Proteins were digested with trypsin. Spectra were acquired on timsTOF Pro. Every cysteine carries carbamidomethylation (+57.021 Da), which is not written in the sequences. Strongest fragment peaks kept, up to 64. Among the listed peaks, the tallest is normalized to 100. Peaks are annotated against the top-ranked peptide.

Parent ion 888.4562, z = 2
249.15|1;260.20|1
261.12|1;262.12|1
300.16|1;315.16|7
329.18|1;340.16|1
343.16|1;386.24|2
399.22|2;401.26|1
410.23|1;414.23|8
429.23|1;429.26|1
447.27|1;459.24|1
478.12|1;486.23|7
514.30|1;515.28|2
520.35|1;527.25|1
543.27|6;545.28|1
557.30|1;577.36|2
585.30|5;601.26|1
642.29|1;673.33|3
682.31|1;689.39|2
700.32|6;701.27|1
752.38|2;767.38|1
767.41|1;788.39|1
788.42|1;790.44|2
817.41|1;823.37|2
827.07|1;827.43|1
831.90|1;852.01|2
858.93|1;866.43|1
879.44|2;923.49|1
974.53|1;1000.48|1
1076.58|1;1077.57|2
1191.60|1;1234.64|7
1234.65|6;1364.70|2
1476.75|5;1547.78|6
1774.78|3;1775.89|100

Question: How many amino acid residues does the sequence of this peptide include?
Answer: It contains 15 residues.

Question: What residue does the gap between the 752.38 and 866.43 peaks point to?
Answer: Here the gap is 114.05, a match for asparagine (N) with its residue mass of 114.04.

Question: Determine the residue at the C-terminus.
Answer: It is lysine (K).

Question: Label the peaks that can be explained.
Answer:
precursor	1775.89
b4	486.23
b6	700.32
y13	1547.78
y12	1476.75
b5	585.30
precursor-H2O++	879.44
y6	752.38
y10	1191.60
b3	300.16
y7	866.43
b6-H2O	682.31
y9	1076.58

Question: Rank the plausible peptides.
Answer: VEAWVDPLNFQDSKK
Assignment confidence: strong